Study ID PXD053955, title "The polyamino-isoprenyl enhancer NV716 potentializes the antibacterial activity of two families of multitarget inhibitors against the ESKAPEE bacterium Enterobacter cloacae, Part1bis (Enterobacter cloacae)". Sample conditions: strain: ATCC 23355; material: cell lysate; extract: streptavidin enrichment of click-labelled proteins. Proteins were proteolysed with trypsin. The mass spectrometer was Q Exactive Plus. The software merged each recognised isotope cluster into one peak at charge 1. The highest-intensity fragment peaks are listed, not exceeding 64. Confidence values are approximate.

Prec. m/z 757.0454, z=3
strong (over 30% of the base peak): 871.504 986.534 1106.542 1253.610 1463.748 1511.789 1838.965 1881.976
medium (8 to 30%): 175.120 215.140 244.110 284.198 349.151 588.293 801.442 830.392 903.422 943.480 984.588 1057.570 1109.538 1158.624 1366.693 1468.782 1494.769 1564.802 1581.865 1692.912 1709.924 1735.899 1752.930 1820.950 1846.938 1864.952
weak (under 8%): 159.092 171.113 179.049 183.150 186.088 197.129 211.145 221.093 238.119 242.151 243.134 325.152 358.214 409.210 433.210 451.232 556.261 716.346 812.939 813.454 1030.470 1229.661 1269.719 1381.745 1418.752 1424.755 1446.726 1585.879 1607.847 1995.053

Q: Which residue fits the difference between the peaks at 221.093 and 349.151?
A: Observed difference: 128.058. Matching residue: glutamine (Q). Residue mass: 128.059.

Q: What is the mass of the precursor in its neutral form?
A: Using (m/z − 1.00728) × 3, the mass is 2268.114 Da.

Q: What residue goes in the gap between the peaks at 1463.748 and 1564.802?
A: Peak-to-peak difference 101.054; matches threonine (T), residue mass 101.048.

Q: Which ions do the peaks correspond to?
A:
| m/z | ion |
|---|---|
| 175.120 | y1 +R |
| 451.232 | y3 +FE |
| 588.293 | y4 +H |
| 716.346 | y5 +Q |
| 830.392 | y6 +N |
| 943.480 | y7 +L |
| 1106.542 | y8 +Y |
| 1253.610 | y9 +F |
| 1366.693 | y10 +L |
| 1463.748 | y11 +P |
| 1564.802 | y12 +T |
| 221.093 | b2 +YG |
| 349.151 | b3 +Q |
| 1446.726 | y11-NH3 |
| 358.214 | int. PLF |
| 159.092 | imm(W) |

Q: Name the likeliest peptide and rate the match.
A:
- YGQLGWTPLFYLNQHFER: 99%

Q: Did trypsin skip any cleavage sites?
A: Missed cleavages: none.

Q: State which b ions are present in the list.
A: b2 and b3.